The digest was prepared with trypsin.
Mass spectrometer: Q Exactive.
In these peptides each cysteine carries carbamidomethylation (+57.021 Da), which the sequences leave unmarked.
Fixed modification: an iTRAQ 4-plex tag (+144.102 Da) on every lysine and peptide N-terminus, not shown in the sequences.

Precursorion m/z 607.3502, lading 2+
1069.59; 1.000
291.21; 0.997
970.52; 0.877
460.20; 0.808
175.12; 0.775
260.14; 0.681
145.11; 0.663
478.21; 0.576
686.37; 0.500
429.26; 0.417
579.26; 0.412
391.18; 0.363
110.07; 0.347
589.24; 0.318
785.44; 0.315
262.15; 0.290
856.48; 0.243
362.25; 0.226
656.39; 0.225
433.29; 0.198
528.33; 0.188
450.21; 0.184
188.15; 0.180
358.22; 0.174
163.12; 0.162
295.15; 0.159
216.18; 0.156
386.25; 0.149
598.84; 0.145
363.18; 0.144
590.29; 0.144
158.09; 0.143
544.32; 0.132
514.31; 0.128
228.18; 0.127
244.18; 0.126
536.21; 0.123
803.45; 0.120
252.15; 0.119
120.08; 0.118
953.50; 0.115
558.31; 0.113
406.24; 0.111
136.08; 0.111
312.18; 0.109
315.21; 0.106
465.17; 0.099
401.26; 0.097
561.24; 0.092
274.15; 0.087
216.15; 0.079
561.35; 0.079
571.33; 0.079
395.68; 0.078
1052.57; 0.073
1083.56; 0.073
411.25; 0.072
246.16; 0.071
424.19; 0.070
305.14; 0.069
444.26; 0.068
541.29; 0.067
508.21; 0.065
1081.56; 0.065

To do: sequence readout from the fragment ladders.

A neutral mass of 1212.686 Da follows from the precursor at m/z 607.3502 with charge 2+.

y-ion ladder, read starting at the C-terminus, from H2O plus a proton (19.018):
y1 175.12: +156.10 = R
y2 312.18: +137.06 = H
y3 411.25: +99.07 = V
y4 558.31: +147.06 = F
y5 686.37: +128.06 = Q
y6 785.44: +99.07 = V
y7 856.48: +71.04 = A
y8 970.52: +114.04 = N
Remainder from the last y ion to MH+: 243.17 = V with the terminal +144.10

Reading from the N-terminal end, the b series starts at a proton (1.007):
b1 244.18: +243.17 = V with the terminal +144.10
b2 358.22: +114.04 = N
b3 429.26: +71.04 = A
b4 528.33: +99.07 = V
b5 656.39: +128.06 = Q
b6 803.45: +147.06 = F
From the last b ion to the whole peptide (MH+, less water): 392.23 = a gap (residues unknown)

The peptide that matches is VNAVQFVHR, with a calculated mass of 1212.685 Da.

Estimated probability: 0.99
Assigned peaks: 175.12 = y1 | 312.18 = y2 | 411.25 = y3 | 558.31 = y4 | 686.37 = y5 | 785.44 = y6 | 856.48 = y7 | 970.52 = y8 | 244.18 = b1 | 358.22 = b2 | 429.26 = b3 | 528.33 = b4 | 656.39 = b5 | 803.45 = b6 | 158.09 = y1-NH3 | 295.15 = y2-NH3 | 541.29 = y4-NH3 | 953.50 = y8-NH3 | 216.18 = a1 | 401.26 = a3 | 598.84 = precursor-NH3(2+) | 110.07 = imm H | 120.08 = imm F | 145.11 = whole tag